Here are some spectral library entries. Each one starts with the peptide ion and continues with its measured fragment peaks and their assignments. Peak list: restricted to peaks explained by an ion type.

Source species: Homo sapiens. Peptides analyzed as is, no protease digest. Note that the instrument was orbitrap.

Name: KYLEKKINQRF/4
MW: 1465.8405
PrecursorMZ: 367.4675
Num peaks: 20
102.055 18 imm E
120.081 40 imm F
136.076 100 imm Y
275.139 19 b2-NH3
292.164 5 b2
322.188 17 y2
388.223 13 b3-NH3
433.219 15 y3-NH3
450.246 22 y3
564.289 19 y4
579.836 5 y9-NH3^2
660.343 5 y5-NH3
677.372 11 y5
805.469 18 y6
916.539 12 y7-NH3
933.564 40 y7
1044.595 39 y8-H2O
1062.605 36 y8
1175.689 32 y9
1338.752 31 y10
Reliability: 99%

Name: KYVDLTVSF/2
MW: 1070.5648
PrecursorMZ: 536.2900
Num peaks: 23
84.081 21 imm K-NH3
86.097 20 imm L/I
120.081 56 imm F
136.076 4 imm Y
166.086 100 y1
173.129 5 internal-TV-CO
187.108 7 internal-VS
201.123 2 internal-TV
215.140 2 internal-LT
235.108 8 y2-H2O
253.118 93 y2
351.694 2 b6-H2O^2
373.222 2 b3-H2O
378.165 2 internal-YVD
391.234 4 b3
506.262 4 b4
619.343 9 b5
702.384 35 b6-H2O
720.394 26 b6
801.449 5 b7-H2O
819.461 22 b7
888.477 3 b8-H2O
906.492 3 b8
Reliability: 99%

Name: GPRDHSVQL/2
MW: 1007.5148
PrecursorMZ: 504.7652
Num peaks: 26
70.066 8 imm P
72.082 16 imm V
84.045 6 imm Q-NH3
86.097 15 imm L/I
101.072 18 imm Q
110.072 3 imm H
132.102 6 y1
159.113 3 internal-SV-CO
187.108 3 internal-SV
228.135 5 internal-VQ
242.150 32 y2-H2O
243.134 24 y2-NH3
260.161 15 y2
282.138 4 b5^2
426.211 4 b4
563.269 14 b5
622.306 11 a6
632.289 28 b6-H2O
650.301 73 b6
721.374 70 a7
731.358 37 b7-H2O
749.370 100 b7
849.434 11 a8
859.419 14 b8-H2O
877.428 86 b8
1008.523 26 p
Reliability: 99%

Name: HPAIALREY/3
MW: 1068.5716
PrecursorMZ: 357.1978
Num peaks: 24
86.097 100 imm L/I
136.076 10 imm Y
169.098 6 internal-PA
182.082 5 y1
235.120 39 b2
270.193 3 internal-LR
282.182 3 internal-PAI
288.146 58 b3-H2O
293.114 6 y2-H2O
306.157 52 b3
341.230 5 internal-ALR
391.247 16 a4
401.231 11 b4-H2O
419.241 40 b4
449.215 2 y3-H2O
450.199 8 y3-NH3
467.226 43 y3
470.272 2 internal-ALRE
472.268 6 b5-H2O
490.279 12 b5
562.299 2 y4-H2O
580.311 77 y4
622.403 1 internal-PAIALR
651.348 63 y5
Reliability: 99%

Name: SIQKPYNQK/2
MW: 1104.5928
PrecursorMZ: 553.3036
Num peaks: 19
84.045 13 imm Q-NH3
84.082 25 imm K-NH3
86.097 8 imm L/I
101.072 30 imm Q
129.103 77 y1-H2O
136.076 6 imm Y
147.113 10 y1
173.129 91 a2
201.124 19 b2
257.161 8 y2-H2O
329.182 7 b3
389.215 10 y3
503.227 7 internal-PYNQ
632.309 13 y5-NH3
649.332 100 y5
760.407 3 y6-NH3
777.425 36 y6
888.461 42 y7-NH3
905.488 11 y7
Reliability: 99%